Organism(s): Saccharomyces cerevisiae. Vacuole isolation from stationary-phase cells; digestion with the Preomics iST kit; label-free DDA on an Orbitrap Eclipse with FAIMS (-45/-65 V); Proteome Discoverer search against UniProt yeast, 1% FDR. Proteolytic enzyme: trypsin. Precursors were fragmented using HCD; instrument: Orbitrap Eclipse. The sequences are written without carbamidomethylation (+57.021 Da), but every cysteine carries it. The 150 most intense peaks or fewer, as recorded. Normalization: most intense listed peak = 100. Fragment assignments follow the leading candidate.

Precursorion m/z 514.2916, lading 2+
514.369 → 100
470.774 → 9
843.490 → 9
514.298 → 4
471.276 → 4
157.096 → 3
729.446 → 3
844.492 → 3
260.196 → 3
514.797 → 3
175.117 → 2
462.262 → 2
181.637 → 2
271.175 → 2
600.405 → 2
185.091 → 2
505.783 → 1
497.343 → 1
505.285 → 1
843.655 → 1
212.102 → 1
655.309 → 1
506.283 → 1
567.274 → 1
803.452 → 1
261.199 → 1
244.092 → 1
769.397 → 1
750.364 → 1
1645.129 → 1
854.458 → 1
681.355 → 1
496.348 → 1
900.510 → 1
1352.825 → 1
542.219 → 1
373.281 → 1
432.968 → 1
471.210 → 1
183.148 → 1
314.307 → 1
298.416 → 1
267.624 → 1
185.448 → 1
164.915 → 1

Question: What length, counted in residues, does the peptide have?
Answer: It contains 9 residues.

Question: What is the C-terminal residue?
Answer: Residue: lysine (K).

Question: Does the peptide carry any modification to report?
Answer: Modifications to report: none.

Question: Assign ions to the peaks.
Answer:
a2: 157.096
b2: 185.091
int(PN): 212.102
int(NE): 244.092
y2: 260.196
y2 13C: 261.199
y3: 373.281
y8-NH3^2+: 462.262
y8^2+: 470.774
y8^2+ 13C: 471.276
parent-H2O^2+: 505.285
b5: 542.219
y5: 600.405
b6: 655.309
int(PNENLL): 681.355
y6: 729.446
y7: 843.490
y7 13C: 844.492

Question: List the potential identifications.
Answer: {"SPNENLLIK": "confident"}

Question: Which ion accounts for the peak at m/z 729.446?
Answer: The ion y6 accounts for m/z 729.446: the last 6 residues (ENLLIK), charge 1+.

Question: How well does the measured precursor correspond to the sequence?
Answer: Referenced to the computed m/z of 514.2928, the error is -2.2 ppm.

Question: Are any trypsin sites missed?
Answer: Missed sites: 0.